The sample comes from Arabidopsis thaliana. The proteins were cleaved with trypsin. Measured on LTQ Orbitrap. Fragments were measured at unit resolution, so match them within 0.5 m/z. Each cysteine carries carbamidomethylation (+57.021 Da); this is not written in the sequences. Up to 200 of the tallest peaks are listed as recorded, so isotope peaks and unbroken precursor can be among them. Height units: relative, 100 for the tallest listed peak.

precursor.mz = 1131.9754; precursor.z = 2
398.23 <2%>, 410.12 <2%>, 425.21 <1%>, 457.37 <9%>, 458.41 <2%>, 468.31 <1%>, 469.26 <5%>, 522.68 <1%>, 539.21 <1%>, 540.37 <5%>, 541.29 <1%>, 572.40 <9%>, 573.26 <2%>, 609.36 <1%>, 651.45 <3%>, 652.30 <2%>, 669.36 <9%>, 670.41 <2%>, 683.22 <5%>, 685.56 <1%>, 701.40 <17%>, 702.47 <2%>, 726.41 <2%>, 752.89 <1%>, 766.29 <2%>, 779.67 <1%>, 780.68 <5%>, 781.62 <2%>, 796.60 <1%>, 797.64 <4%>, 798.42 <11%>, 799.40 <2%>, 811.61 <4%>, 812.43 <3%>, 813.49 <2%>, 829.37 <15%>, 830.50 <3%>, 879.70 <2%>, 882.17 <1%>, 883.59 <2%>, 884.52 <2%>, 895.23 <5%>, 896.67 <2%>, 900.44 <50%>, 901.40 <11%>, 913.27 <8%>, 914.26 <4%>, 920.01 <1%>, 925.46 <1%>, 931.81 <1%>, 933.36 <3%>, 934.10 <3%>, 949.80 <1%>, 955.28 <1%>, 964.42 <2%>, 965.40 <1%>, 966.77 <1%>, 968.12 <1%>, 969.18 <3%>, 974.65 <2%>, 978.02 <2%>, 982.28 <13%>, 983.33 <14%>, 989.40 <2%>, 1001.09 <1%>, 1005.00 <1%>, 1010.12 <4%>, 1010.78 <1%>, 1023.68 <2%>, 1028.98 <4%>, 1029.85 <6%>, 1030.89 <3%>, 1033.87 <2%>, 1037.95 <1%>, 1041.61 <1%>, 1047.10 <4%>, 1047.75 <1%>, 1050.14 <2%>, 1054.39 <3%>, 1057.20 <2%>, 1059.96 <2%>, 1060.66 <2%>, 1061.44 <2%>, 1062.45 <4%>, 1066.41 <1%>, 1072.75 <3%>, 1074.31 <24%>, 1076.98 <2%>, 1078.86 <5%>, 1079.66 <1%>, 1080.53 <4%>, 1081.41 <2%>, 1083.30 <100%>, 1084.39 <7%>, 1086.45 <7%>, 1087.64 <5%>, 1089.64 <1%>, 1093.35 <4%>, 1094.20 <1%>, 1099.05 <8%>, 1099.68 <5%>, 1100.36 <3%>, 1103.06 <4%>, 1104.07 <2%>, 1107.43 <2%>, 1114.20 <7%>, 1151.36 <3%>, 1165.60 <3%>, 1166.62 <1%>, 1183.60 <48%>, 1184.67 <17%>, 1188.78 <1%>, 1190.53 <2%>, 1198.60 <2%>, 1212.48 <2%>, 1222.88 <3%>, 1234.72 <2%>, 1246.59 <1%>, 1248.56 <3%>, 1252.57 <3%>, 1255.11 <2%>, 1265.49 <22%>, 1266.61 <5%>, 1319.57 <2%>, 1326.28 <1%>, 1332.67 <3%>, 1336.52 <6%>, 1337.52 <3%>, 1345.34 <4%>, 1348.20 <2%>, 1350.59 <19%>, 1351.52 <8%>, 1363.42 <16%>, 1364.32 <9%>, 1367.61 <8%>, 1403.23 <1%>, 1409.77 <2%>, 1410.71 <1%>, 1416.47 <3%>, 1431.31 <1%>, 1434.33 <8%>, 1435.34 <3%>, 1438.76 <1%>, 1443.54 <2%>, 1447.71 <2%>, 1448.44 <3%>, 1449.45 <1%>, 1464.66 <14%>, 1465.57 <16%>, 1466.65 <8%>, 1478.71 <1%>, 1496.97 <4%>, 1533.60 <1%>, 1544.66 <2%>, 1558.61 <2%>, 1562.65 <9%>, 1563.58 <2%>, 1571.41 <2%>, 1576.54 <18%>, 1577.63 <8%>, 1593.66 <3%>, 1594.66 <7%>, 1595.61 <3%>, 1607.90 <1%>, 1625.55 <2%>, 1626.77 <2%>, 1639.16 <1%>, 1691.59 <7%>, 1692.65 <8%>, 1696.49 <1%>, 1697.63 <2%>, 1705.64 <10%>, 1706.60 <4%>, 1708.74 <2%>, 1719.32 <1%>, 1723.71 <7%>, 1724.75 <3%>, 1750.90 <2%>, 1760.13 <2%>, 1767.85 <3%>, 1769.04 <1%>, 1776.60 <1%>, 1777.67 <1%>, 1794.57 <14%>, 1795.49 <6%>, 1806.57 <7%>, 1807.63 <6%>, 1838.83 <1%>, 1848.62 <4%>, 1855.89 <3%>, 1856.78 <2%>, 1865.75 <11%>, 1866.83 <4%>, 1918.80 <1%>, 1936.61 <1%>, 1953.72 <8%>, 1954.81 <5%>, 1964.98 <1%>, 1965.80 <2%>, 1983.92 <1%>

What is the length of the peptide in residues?
Residues: 20.

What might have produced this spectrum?
GLQVAAEEDS[+79.9663]PGEAQEDFYK
Conf.: 99%

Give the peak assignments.
b4 398.23, y3 457.37, y3 isotope 458.41, b5 469.26, b6 540.37, b6 isotope 541.29, y4 572.40, y4 isotope 573.26, b7-18 651.45, b7 669.36, b7 isotope 670.41, y5 701.40, y5 isotope 702.47, b8 798.42, b8 isotope 799.40, y6 829.37, y6 isotope 830.50, y7 900.44, y7 isotope 901.40, b9 913.27, b9 isotope 914.26, y16^2 933.36, y17^2 983.33, b10-18 1062.45, b10 1080.53, b10 isotope 1081.41, p-98^2 1083.30, y9 1086.45, y9 isotope 1087.64, y10-18 1165.60, y10-18 isotope 1166.62, y10 1183.60, y10 isotope 1184.67, y11-98 1252.57, b13-98 1265.49, b13-98 isotope 1266.61, b14-98 1336.52, b14-98 isotope 1337.52, y11 1350.59, y11 isotope 1351.52, b13 1363.42, b13 isotope 1364.32, y12-98 1367.61, b15-98 1464.66, y12 1465.57, y12 isotope 1466.65, b15 1562.65, b15 isotope 1563.58, y13-18 1576.54, b16-98 1593.66, y13 1594.66, y13 isotope 1595.61, y14-18 1705.64, b17-98 1708.74, y14 1723.71, y14 isotope 1724.75, y16-98 1767.85, y16-98 isotope 1769.04, y15 1794.57, y15 isotope 1795.49, b18-98 1855.89, b18-98 isotope 1856.78, y16 1865.75, b18 1953.72, b18 isotope 1954.81

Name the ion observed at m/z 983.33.
m/z 983.33 represents y17^2, namely the last 17 residues (VAAEEDSPGEAQEDFYK), charge 2+.

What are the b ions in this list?
b4, b5, b6, b7, b8, b9, b10, b13, b15 and b18.